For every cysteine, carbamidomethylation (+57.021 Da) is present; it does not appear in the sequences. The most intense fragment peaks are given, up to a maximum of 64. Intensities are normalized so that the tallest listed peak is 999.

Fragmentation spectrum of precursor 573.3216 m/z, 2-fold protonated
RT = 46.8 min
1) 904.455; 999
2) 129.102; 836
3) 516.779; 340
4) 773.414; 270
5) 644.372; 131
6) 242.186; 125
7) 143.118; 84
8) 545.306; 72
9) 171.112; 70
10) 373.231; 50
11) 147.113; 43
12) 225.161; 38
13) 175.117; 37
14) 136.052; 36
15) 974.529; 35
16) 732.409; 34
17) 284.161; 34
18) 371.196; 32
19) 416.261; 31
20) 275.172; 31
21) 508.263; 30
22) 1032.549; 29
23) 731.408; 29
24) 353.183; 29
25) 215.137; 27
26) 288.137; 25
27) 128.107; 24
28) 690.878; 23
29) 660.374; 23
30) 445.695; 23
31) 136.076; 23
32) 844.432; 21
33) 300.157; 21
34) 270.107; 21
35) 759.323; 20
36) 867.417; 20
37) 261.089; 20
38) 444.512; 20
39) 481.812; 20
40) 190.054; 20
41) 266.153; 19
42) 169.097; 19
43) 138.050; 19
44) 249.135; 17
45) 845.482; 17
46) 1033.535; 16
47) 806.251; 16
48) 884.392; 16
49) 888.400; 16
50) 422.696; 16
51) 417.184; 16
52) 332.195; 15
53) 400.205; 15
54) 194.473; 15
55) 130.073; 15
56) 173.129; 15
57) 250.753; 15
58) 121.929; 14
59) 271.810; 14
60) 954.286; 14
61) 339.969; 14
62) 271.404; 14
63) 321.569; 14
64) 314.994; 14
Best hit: LKMEVEQLR
Assignment confidence: firm, 99%
PTMs: none; Molecular formula: C49H88N14O15S; Monoisotopic mass: 1144.6274 Da; Intensity explained: 52%; Bond coverage: 7 of 8; Protein: Guanine nucleotide-binding protein G(I)/G(S)/G(O) subunit gamma-11 (GNG11, P61952); Location: 15-23; Taxon: Homo sapiens
Interpreted peaks:
  175.117 y(1)
  225.161 b(2)-NH3
  242.186 b(2)
  261.089 int. ME
  373.231 b(3)
  416.261 y(3)
  508.263 y(8)-NH3²⁺
  516.779 y(8)²⁺
  545.306 y(4)
  644.372 y(5)
  773.414 y(6)
  904.455 y(7)
  1032.549 y(8)

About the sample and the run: Source organism: Homo sapiens. Proteolysis was carried out with trypsin. Fragmentation: HCD.